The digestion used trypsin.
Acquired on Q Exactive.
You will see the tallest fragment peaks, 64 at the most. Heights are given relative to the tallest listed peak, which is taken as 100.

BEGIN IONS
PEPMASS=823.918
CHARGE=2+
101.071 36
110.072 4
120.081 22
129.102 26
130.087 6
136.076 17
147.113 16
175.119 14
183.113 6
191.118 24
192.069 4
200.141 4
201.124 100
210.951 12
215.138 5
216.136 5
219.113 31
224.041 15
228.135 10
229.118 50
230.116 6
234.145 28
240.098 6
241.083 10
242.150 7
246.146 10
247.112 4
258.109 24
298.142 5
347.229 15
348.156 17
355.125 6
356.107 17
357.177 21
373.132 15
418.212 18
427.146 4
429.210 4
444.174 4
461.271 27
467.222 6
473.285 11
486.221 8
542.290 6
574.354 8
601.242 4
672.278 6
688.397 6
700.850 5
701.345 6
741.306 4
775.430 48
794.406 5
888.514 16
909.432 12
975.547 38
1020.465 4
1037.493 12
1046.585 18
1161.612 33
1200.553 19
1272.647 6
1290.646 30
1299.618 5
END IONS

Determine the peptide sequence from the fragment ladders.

Precursor record: m/z 823.918 | charge 2+ | neutral mass 1645.821 Da.

The y-ion series, read from the C-terminus, with a start of 19.018 (water plus a proton):
y1 147.113: +128.095 = K
y2 234.145: +87.032 = S
y3 347.229: +113.084 = L/I
y4 461.271: +114.042 = N
y5 574.354: +113.083 = L/I
y6 688.397: +114.043 = N
y7 775.430: +87.033 = S
y8 888.514: +113.084 = L/I
y9 975.547: +87.033 = S
y10 1046.585: +71.038 = A
y11 1161.612: +115.027 = D
y12 1290.646: +129.034 = E
MH+ - last y ion: 356.18 = unidentified residues

b series, N-terminal end first, starting from the mass of a proton (1.007):
b2 229.118: +228.111 = a gap, perhaps D + L/I, or E + V, or M + P
b3 357.177: +128.059 = Q
b4 486.221: +129.044 = E
b5 601.242: +115.021 = D
b6 672.278: +71.036 = A

The steps fix {228.111}QEDASLSNLNLSK, where a mass stands for residues that they leave open. Read L as L or I.

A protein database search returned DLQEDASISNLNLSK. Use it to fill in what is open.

DL accounts for the 228.111 gap (calc. 228.111).
The whole peptide comes to 1645.816 Da, against 1645.821 measured.

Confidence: 0.99
Explained peaks: {"147.11": "y1", "234.15": "y2", "347.23": "y3", "461.27": "y4", "574.35": "y5", "688.40": "y6", "775.43": "y7", "888.51": "y8", "975.55": "y9", "1046.59": "y10", "1161.61": "y11", "1290.65": "y12", "229.12": "b2", "357.18": "b3", "486.22": "b4", "601.24": "b5", "672.28": "b6", "129.10": "y1-H2O", "130.09": "y1-NH3", "216.14": "y2-H2O", "1272.65": "y12-H2O", "700.85": "y13-H2O++", "701.35": "y13-NH3++", "741.31": "b7-H2O", "201.12": "a2", "200.14": "int(NL-CO)", "228.14": "int(NL)", "240.10": "int(QE-H2O)", "242.15": "int(LQ)", "258.11": "int(QE)", "429.21": "int(SNLN)", "444.17": "int(QEDA)", "101.07": "Imm-Q"}